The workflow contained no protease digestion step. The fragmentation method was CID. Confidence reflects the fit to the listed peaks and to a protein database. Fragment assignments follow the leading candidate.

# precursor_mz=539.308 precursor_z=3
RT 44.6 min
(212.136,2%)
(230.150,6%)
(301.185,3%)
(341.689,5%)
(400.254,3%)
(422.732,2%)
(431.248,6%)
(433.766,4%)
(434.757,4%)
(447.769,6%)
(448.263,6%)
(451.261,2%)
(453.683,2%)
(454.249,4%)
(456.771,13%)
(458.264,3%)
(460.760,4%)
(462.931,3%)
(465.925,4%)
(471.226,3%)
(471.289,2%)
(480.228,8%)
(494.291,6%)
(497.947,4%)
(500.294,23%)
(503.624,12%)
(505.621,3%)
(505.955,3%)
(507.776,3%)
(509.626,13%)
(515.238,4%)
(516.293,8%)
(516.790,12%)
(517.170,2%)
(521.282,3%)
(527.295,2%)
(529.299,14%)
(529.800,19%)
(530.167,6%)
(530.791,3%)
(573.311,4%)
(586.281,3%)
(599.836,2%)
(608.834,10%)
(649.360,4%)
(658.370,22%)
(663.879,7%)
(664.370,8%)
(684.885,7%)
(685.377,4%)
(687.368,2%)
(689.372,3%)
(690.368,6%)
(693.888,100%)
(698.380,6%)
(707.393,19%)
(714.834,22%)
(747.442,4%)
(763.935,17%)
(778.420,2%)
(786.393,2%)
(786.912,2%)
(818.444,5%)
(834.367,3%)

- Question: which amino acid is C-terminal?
  A, that is, alanine.

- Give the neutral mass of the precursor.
  By the relation M = (m/z − 1.00728) × 3, M is 1614.902 Da.

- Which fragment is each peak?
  {"b2-H2O": 212.136, "b2": 230.150, "b3": 301.185, "b4": 400.254, "y14³⁺": 462.931, "b5": 471.289, "y11²⁺": 573.311, "y12-H2O²⁺": 599.836, "y12²⁺": 608.834, "y13-H2O²⁺": 649.360, "y13²⁺": 658.370, "b13²⁺": 663.879, "y14-H2O²⁺": 684.885, "y14-NH3²⁺": 685.377, "y14²⁺": 693.888, "b14-H2O²⁺": 698.380, "b14²⁺": 707.393, "b15²⁺": 763.935}

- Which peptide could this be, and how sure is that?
  TKAVAASKERNGLSLA [firm]